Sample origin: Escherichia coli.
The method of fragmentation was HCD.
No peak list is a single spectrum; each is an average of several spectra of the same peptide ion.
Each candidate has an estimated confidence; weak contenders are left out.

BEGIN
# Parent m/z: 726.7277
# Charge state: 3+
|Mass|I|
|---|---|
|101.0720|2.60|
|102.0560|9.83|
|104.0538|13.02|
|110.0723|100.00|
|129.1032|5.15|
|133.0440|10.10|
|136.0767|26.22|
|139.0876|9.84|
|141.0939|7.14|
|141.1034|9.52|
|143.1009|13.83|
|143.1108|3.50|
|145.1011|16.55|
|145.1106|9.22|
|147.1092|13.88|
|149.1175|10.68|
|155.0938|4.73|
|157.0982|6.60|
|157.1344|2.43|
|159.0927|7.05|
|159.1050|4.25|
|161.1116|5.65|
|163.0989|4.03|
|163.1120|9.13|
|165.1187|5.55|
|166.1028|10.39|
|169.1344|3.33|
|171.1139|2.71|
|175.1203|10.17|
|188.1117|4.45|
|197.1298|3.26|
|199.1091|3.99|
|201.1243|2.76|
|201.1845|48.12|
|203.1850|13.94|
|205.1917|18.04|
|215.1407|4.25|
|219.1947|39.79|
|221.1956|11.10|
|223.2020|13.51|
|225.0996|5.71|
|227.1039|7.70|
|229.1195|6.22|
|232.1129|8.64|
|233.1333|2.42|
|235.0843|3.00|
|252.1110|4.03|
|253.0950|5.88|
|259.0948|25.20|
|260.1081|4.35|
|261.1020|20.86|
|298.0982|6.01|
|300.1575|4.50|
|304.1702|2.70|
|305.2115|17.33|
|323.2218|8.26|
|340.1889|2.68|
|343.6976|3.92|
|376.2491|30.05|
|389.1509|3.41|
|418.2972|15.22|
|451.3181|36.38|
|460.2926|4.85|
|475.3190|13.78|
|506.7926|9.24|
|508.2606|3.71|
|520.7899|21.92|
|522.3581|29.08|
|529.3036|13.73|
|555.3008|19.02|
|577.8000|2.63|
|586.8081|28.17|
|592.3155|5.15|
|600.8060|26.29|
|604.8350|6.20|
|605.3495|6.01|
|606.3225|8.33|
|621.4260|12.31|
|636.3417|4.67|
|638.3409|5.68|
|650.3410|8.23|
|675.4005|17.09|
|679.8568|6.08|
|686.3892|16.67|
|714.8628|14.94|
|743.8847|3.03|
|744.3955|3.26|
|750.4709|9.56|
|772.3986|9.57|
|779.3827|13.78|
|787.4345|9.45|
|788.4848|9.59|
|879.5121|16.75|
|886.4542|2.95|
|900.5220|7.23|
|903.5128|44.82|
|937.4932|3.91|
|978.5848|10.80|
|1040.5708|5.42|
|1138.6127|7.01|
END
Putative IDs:
1. (itraq8)-AVEALDHC(cam)VEEVAK(itraq8) [very high]
Molecular formula: C80[13C]14H156N24[15N]2O30S
Matched intensity: 42%
Organism: Escherichia coli
Stretches of unproven order: E3-A4
Peak assignments: 102.0560 (E immonium), 110.0723 (H immonium), 133.0440 (C(cam) immonium), 300.1575 (int VEA), 305.2115 (intact tag), 376.2491 (b1), 389.1509 (int C(cam)VE), 451.3181 (y1), 475.3190 (b2), 520.7899 (b7++), 522.3581 (y2), 600.8060 (b8++), 621.4260 (y3), 638.3409 (y8++), 650.3410 (b9++), 675.4005 (b4), 714.8628 (b10++), 743.8847 (y10-NH3++), 744.3955 (y10-NH3++ iso1), 750.4709 (y4), 779.3827 (b11++), 788.4848 (b5), 879.5121 (y5), 903.5128 (b6), 978.5848 (y6), 1040.5708 (b7), 1138.6127 (y7)